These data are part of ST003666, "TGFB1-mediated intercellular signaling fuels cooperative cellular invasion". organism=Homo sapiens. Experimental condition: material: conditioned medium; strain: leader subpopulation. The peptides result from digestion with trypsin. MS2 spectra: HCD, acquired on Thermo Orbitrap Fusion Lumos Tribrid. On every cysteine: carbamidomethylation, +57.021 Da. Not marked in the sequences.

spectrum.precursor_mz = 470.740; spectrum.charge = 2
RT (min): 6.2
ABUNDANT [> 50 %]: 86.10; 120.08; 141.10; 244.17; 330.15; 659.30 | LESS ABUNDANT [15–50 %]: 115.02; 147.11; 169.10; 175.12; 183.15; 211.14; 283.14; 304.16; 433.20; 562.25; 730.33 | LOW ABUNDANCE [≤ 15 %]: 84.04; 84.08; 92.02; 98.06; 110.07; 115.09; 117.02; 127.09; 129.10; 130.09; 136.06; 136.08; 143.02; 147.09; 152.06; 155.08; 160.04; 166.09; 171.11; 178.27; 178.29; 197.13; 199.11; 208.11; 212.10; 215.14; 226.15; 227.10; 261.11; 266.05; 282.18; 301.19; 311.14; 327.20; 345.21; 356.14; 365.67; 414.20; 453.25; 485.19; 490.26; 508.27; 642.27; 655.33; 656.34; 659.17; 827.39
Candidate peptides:
* IPAPEEER (confidence 99%)
Molecular formula: C40H65N11O15; Theoretical neutral mass: 939.4662 Da; Source protein: Activator of 90 kDa heat shock protein ATPase homolog 1 (AHSA1, O95433); Organism: Homo sapiens; Cleavage: one end was not made by the enzyme
Labelled peaks:
imm E-18 84.04
imm L/I 86.10
int PA-28 141.10
int PA 169.10
y1 175.12
a2 183.15
int PE-28 199.11
b2 211.14
int PE 227.10
b3 282.18
y2 304.16
y5^2 330.15
int PEE 356.14
y6^2 365.67
y7^2 414.20
y3 433.20
int PEEE 485.19
b5-18 490.26
b5 508.27
y4 562.25
y5-17 642.27
y5 659.30
y6 730.33
y7 827.39